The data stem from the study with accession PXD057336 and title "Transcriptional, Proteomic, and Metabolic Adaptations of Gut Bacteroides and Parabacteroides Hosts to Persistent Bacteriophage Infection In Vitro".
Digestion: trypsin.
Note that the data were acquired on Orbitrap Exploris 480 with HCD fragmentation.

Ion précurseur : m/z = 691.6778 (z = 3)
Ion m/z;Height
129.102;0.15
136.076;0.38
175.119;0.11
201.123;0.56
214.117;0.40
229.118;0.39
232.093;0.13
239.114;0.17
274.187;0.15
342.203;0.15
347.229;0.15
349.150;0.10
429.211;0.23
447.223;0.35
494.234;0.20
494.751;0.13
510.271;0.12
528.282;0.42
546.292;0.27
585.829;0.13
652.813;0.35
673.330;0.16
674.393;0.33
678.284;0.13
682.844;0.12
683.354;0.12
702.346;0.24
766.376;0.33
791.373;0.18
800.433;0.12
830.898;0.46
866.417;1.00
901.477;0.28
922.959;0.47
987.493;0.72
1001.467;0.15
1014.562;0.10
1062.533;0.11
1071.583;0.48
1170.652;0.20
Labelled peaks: 175.119 [y1 +R]; 274.187 [y2 +V]; 652.813 [y11++]; 702.346 [y12++ +V]; 766.376 [y13++ +Q]; 830.898 [y14++ +E]; 866.417 [y15++ +A]; 922.959 [y16++ +I]; 229.118 [b2 +DI]; 342.203 [b3 +I]; 201.123 [a2]
Proposed sequence: DIIAEQVSEDEQARNTVR - strong
Mods: none; Calculated mass: 2072.0134 Da; Matched intensity: 39%; Bond coverage: 8 of 17; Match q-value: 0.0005; Precursor neutral mass: 2072.012 Da; Residues the ladder does not order: D1-I2, S8-T16
Probable second peptide in the scan: VNVGLTYTFGGKK/2 at m/z 692.39, with 214.117 [b2]; 800.433 [y7]; 901.477 [y8]; 1014.562 [y9]; 1071.583 [y10]; 1170.652 [y11]